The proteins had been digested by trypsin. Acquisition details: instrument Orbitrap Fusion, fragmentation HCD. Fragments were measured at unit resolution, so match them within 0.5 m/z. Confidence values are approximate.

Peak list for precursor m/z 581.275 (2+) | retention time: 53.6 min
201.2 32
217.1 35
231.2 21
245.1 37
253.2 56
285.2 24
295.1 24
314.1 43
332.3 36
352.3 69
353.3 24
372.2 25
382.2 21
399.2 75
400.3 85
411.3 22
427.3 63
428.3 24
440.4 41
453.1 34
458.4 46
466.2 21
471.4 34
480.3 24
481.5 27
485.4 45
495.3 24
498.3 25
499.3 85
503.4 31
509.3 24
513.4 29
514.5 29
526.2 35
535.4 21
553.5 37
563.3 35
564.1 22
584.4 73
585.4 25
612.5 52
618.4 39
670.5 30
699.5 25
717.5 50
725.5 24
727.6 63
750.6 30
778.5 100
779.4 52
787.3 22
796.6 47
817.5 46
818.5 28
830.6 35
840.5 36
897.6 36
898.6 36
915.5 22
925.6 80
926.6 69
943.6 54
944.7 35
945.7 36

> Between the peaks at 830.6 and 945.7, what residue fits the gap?
Gap of 115.1 observed, consistent with residue mass 115.0 for aspartate (D).

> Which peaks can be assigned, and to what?
217.1: b2; 332.3: b3; 503.4: y4; 618.4: y5; 699.5: y6-H2O; 717.5: y6; 778.5: b7-H2O; 779.4: b7-H2O+i; 796.6: b7; 830.6: y7; 915.5: a8; 943.6: b8; 944.7: b8+i; 945.7: y8

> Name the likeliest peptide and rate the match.
1) ESDLVDHFIS (confidence 0.99)

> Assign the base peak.
At m/z 778.5: b7-H2O, corresponding to the first 7 residues (ESDLVDH), charge 1+ after loss of water.

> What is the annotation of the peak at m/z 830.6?
m/z 830.6 = y7; the last 7 residues (LVDHFIS), charge 1+.

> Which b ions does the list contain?
b2, b3, b7 and b8.